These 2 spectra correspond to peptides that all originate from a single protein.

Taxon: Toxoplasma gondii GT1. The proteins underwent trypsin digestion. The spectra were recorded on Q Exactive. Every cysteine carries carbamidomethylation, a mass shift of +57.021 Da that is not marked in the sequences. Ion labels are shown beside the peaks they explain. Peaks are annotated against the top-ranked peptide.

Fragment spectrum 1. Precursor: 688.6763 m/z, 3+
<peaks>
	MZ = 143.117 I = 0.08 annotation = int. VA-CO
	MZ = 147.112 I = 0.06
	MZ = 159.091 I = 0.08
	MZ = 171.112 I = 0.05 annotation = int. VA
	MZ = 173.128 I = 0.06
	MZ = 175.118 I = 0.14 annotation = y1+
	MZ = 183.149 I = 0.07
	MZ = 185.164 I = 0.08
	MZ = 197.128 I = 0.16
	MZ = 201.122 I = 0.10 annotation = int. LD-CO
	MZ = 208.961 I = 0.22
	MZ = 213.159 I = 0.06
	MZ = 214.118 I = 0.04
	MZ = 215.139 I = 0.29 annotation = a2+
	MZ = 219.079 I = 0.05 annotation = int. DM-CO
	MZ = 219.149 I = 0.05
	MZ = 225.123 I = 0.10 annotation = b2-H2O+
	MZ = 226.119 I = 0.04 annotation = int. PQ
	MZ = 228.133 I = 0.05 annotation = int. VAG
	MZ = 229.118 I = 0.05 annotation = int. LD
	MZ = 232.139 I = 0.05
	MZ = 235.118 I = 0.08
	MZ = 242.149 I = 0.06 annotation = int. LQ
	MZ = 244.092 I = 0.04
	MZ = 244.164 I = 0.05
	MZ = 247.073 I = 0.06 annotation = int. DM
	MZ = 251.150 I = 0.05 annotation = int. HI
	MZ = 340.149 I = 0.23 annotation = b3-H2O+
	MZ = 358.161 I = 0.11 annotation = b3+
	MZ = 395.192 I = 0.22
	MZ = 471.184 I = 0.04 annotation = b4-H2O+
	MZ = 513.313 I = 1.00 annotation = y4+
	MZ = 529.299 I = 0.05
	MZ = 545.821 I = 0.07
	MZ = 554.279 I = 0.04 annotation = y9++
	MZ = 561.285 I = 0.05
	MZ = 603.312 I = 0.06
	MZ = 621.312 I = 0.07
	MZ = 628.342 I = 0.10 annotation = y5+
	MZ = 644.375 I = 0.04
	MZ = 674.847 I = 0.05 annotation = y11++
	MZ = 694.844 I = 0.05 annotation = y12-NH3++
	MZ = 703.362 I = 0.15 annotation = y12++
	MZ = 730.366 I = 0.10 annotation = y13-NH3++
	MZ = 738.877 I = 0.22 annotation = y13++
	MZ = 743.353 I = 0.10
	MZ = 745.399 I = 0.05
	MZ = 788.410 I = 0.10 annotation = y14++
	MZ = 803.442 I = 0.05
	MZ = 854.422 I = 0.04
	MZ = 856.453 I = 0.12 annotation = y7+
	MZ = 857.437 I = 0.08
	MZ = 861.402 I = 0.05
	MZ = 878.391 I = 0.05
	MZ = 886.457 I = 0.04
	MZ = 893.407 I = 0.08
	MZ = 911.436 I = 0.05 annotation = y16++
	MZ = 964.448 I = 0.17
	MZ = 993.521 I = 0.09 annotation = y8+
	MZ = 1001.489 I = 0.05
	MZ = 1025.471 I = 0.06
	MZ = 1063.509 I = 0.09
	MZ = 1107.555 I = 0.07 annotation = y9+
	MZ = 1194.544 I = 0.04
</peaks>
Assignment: ELDMVAGLQNHIDDPQLR
Certainty: very high, 99%
Could also be: none in contention

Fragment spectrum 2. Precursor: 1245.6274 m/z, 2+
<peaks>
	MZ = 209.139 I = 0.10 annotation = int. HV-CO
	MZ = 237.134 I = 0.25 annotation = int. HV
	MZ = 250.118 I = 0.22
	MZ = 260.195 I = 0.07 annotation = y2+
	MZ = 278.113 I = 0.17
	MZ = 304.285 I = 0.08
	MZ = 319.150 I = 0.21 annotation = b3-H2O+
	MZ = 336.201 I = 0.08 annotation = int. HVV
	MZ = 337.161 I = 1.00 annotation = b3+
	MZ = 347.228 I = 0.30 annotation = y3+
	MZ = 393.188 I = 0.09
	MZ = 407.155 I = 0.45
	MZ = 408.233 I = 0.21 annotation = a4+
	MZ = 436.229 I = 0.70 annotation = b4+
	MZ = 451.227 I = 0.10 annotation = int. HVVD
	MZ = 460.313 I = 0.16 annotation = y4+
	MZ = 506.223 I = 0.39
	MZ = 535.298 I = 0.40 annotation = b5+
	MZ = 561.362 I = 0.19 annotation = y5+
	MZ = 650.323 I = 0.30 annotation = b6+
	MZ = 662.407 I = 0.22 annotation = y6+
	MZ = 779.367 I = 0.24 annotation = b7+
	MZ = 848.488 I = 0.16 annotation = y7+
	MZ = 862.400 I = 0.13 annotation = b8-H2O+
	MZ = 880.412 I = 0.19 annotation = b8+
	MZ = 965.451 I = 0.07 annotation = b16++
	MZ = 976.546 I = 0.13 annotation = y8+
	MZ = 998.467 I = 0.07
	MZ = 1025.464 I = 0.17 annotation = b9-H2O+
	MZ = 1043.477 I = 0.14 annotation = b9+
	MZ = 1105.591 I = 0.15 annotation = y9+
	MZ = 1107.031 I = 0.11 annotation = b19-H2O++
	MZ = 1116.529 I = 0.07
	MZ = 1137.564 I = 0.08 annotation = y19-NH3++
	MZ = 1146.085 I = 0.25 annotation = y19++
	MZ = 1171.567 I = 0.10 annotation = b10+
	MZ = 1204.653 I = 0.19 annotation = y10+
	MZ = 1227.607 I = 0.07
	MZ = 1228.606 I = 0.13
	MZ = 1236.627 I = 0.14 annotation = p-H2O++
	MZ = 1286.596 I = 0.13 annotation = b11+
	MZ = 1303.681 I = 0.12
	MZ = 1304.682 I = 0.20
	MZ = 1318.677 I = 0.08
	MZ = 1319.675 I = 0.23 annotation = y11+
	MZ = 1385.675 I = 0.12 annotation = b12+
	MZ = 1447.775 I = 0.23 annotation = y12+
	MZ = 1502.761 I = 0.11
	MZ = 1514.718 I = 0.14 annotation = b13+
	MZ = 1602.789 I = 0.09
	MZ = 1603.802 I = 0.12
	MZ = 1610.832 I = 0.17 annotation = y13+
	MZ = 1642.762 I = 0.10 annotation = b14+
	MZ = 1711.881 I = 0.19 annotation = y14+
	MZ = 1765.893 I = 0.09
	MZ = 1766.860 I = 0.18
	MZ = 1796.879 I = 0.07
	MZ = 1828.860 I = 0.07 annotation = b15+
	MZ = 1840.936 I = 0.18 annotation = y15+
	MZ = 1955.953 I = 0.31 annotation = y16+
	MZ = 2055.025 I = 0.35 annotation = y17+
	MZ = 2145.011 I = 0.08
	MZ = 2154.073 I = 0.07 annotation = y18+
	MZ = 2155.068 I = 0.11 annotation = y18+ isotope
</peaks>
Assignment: AQHVVDETYKDVEQWTTLSIK
Certainty: very high, 99%
Could also be: none in contention

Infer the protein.
Alpha-1,4 glucan phosphorylase (TGGT1_310670, S7UT34).

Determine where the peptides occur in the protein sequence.
ELDMVAGLQNHIDDPQLR (562-579), AQHVVDETYKDVEQWTTLSIK (842-862).

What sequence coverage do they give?
They account for 39 of the protein's 912 residues (4%).